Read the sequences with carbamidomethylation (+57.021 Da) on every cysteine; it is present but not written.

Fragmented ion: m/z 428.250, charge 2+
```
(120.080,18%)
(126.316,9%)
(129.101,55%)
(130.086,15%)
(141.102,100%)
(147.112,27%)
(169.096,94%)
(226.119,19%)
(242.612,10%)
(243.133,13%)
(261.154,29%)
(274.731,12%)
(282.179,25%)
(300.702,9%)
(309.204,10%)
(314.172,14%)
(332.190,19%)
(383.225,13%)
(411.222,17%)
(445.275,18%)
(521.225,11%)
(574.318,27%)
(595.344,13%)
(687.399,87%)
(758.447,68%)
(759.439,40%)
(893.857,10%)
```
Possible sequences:
1) PALELANK (0.99)
Modifications: none; Formula: C38H66N10O12; Intensity explained: 72%; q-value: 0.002; Neutral mass: 854.485 Da; Termini: one end was not made by the enzyme
Fragment ions: 129.10 = y(1)-H2O+, 130.09 = y(1)-NH3+, 141.10 = a(2)+, 147.11 = y(1)+, 169.10 = b(2)+, 243.13 = internal LE, 261.15 = y(2)+, 282.18 = b(3)+, 314.17 = internal ALE, 332.19 = y(3)+, 383.23 = a(4)+, 411.22 = b(4)+, 445.28 = y(4)+, 574.32 = y(5)+, 595.34 = b(6)+, 687.40 = y(6)+

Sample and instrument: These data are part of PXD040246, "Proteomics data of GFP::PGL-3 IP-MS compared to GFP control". Species of origin: Caenorhabditis elegans. Experimental condition: material: embryos; treatment: heat stress (26 °C); extract: GFP-Trap immunoprecipitation. enzyme=trypsin. Spectra from Orbitrap Exploris 480, fragmentation method HCD.